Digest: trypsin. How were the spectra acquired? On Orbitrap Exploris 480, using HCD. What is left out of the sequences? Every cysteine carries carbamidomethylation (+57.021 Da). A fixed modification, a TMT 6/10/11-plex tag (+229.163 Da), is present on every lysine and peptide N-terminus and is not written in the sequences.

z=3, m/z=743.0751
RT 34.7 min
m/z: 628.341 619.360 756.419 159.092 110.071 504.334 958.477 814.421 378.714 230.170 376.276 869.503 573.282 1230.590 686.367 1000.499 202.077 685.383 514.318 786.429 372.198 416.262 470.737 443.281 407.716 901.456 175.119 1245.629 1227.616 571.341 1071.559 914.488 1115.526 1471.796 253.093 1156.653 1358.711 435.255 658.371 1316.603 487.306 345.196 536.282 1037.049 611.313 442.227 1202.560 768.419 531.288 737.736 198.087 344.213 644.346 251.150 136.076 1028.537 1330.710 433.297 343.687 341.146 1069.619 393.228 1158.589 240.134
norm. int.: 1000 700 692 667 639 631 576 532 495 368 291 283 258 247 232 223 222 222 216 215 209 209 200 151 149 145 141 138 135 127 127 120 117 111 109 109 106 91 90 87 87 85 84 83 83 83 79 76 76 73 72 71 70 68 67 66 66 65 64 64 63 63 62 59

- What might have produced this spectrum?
  DNNLGASGISSLLHDQK, 99%

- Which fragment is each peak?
  376.28 = y1; 504.33 = y2; 619.36 = y3; 756.42 = y4; 378.71 = y4^2; 869.50 = y5; 435.26 = y5^2; 1069.62 = y7; 1156.65 = y8; 628.34 = y16^3; 345.20 = b1; 573.28 = b3; 686.37 = b4; 814.42 = b6; 901.46 = b7; 958.48 = b8; 1071.56 = b9; 1158.59 = b10; 1245.63 = b11; 1358.71 = b12; 1471.80 = b13; 487.31 = y2-NH3; 1227.62 = b11-H2O; 658.37 = a4; 786.43 = a6; 1330.71 = a12; 251.15 = internal-LH; 253.09 = internal-HD; 110.07 = imm(H); 230.17 = tag ion